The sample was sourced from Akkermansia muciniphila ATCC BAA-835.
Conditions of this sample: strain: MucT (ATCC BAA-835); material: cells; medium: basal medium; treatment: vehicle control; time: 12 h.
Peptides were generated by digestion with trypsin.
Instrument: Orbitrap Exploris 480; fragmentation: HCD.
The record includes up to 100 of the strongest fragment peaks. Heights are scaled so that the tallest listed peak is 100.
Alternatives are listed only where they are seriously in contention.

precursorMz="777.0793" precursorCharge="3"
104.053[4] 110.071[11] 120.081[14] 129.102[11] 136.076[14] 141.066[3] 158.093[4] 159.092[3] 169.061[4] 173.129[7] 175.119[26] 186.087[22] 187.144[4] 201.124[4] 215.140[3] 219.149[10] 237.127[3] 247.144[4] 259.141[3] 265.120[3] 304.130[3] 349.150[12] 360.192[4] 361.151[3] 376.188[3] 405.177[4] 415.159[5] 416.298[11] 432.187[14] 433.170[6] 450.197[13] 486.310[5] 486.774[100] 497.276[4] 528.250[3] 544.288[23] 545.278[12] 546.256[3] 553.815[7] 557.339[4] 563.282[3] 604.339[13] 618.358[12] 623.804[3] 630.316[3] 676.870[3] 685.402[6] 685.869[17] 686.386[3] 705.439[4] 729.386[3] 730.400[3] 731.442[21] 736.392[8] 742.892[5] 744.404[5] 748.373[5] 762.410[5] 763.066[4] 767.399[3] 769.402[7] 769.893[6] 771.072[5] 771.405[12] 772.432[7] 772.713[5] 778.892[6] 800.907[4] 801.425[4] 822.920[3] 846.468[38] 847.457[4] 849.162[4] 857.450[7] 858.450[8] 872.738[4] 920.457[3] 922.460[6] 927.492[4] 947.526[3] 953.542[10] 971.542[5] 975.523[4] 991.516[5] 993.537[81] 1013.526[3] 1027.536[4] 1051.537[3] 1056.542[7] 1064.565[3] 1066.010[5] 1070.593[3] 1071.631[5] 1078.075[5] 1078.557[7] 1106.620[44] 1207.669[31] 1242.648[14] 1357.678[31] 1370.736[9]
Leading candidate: SLMQRLELVGDDMRQAPITR
ID confidence: almost certain, 99%
Next best: nothing close
Modified residues: none | Molecular formula: C97H169N31O31S2 | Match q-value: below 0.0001 | Species: Akkermansia muciniphila | Neutral mass: 2328.216 Da
Explained peaks: imm(M) 104.053, y1-NH3 158.093, a2 173.129, y1 175.119, b2 201.124, y2-NH3 259.141, y4 486.310, y8++ 486.774, y9++ 544.288, y5 557.339, y11++ 630.316, y6 685.402, y13++ 736.392, prec-H2O+++ 771.072, prec-NH3+++ 771.405, y14++ 800.907, b14++ 822.920, y15++ 857.450, b7 858.450, b16++ 922.460, b8-H2O 953.542, b8 971.542, b18++ 1027.536, y18-NH3++ 1056.542, b9 1070.593, b19++ 1078.075, b11 1242.648, b12 1357.678